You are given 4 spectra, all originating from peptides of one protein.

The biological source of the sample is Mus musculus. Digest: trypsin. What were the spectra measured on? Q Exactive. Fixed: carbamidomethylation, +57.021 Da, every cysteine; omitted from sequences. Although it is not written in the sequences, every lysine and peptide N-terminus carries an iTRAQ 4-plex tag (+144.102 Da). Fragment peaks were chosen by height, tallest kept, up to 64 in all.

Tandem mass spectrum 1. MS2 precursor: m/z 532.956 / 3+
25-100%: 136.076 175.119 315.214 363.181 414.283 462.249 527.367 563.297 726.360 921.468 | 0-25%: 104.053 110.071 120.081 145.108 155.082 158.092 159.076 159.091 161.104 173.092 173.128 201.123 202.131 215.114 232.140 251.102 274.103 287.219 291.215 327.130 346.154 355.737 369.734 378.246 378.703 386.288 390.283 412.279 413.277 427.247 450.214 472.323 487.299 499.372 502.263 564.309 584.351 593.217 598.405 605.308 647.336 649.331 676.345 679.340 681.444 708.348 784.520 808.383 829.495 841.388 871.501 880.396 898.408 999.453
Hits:
1) GIVIATGDYTVMGR: 99%
Peak assignments: 414.28 is b3, 136.08 is Y immonium, 563.30 is y5, 527.37 is b4, 462.25 is y4, 175.12 is y1, 315.21 is b2, 363.18 is y3, 726.36 is y6, 598.41 is b5, 386.29 is a3, 898.41 is y8, 841.39 is y7, 871.50 is b8, 145.11 is tag ion, 232.14 is y2, 346.15 is y3-NH3, 158.09 is y1-NH3, 287.22 is a2, 274.10 is internal-TGD, 499.37 is a4, 999.45 is y9, 215.11 is y2-NH3, 202.13 is b1, 173.13 is internal-TV-CO, 880.40 is y8-H2O, 708.35 is y6-H2O, 201.12 is internal-TV, 159.08 is internal-TG, 104.05 is M immonium, 681.44 is b6-H2O, 173.09 is internal-AT, 155.08 is internal-AT-H2O

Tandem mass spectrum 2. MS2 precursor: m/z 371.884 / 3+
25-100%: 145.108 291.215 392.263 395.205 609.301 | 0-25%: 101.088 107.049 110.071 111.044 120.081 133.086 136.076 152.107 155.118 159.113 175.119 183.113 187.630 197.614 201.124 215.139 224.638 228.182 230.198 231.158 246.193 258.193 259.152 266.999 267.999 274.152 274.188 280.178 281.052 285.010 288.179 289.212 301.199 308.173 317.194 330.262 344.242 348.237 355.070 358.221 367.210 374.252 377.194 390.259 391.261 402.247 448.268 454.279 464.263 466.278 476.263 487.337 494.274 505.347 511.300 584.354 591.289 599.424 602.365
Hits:
1) YSVDLTK: 99%
Peak assignments: 291.22 is y1, 392.26 is y2, 145.11 is tag ion, 609.30 is b4, 395.21 is b2, 308.17 is b1, 494.27 is b3, 377.19 is b2-H2O, 466.28 is a3, 476.26 is b3-H2O, 374.25 is y2-H2O, 280.18 is a1, 136.08 is Y immonium, 505.35 is y3, 367.21 is a2, 487.34 is y3-H2O, 215.14 is internal-LT, 274.19 is y1-NH3, 187.63 is y2-H2O++, 602.37 is y4-H2O, 591.29 is b4-H2O

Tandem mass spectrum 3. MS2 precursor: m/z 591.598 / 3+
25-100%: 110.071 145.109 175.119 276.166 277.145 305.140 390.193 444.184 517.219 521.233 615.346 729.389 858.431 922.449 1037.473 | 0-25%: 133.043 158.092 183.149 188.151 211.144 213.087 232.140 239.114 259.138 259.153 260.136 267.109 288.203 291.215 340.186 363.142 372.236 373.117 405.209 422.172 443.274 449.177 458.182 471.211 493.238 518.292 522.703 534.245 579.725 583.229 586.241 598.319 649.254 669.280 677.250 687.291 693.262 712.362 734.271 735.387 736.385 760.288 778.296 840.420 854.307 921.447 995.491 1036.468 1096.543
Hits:
1) CPDCTHENPLETR: 99%
Peak assignments: 110.07 is H immonium, 615.35 is y5, 276.17 is y2, 305.14 is b1, 858.43 is y7, 729.39 is y6, 175.12 is y1, 277.15 is a1, 517.22 is b3, 145.11 is tag ion, 760.29 is b5-H2O, 995.49 is y8, 778.30 is b5, 677.25 is b4, 579.73 is b8++, 373.12 is internal-PDC, 158.09 is y1-NH3, 712.36 is y6-NH3, 458.18 is b6++, 522.70 is b7++, 183.15 is internal-PL-CO, 598.32 is y5-NH3, 405.21 is y3, 213.09 is internal-PD, 340.19 is internal-PLE, 840.42 is y7-H2O, 133.04 is C(cam) immonium, 518.29 is y4, 239.11 is internal-TH, 267.11 is internal-HE, 649.25 is a4, 1096.54 is y9, 211.14 is internal-PL, 259.14 is y2-NH3, 449.18 is b6-H2O++

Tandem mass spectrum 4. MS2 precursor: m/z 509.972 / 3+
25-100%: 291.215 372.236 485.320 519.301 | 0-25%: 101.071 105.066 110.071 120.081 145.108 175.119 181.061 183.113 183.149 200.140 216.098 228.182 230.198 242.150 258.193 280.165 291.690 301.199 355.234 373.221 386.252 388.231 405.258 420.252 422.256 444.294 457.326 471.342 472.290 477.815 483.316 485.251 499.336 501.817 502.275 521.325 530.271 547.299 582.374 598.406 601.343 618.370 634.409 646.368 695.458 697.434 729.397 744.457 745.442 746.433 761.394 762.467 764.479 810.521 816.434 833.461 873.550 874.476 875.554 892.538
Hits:
1) LNIPISQVNNK: 99%
Peak assignments: 485.32 is b3, 519.30 is y3, 291.22 is y1, 372.24 is b2, 457.33 is a3, 145.11 is tag ion, 405.26 is y2, 618.37 is y4, 502.28 is y3-NH3, 258.19 is b1, 695.46 is b5, 216.10 is internal-SQ, 230.20 is a1, 833.46 is y6, 582.37 is b4, 388.23 is y2-NH3, 764.48 is b6-H2O, 729.40 is y5-NH3, 816.43 is y6-NH3, 601.34 is y4-NH3, 101.07 is Q immonium, 746.43 is y5, 892.54 is b7-H2O

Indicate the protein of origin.
Sodium/potassium-transporting ATPase subunit alpha-4 (Atp1a4, Q9WV27).

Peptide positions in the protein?
YSVDLTK (64-70), CPDCTHENPLETR (238-250), GIVIATGDYTVMGR (266-279), LNIPISQVNNK (657-667).

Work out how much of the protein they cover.
That is 45 of 1032 residues, so 4%.